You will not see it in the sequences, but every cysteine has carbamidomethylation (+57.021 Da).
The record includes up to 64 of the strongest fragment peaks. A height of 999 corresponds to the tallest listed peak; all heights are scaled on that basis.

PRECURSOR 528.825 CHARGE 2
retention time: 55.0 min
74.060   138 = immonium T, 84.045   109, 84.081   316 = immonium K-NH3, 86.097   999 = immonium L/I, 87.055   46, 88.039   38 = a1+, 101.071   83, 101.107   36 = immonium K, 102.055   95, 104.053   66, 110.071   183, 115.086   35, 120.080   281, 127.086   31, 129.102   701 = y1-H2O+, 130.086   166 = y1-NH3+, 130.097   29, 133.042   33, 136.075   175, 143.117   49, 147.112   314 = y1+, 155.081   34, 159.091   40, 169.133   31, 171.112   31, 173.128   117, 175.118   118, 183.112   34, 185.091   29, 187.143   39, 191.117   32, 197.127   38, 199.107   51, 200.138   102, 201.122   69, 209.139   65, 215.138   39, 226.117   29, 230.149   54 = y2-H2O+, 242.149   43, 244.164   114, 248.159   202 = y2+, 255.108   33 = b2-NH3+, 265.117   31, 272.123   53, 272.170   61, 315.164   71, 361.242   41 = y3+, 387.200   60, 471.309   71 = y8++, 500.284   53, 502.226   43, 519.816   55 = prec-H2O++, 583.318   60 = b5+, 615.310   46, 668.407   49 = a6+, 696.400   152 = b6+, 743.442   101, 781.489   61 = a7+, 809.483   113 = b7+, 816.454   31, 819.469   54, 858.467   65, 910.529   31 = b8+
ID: DRLPTILTK
P(correct): 99%
Modified residues: none
Explained intensity: 55%
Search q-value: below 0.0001
Protein: Sugar phosphate phosphatase (ARMT1, A0A671VN35)
Residues: 30-38
Species: Sparus aurata
Precursor neutral mass: 1055.635 Da

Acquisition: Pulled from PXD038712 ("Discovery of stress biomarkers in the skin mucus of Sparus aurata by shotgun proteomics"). This sample is of Sparus aurata origin. Sample details: material: skin mucus; treatment: hypoxia. enzyme=trypsin. Instrument: Q Exactive.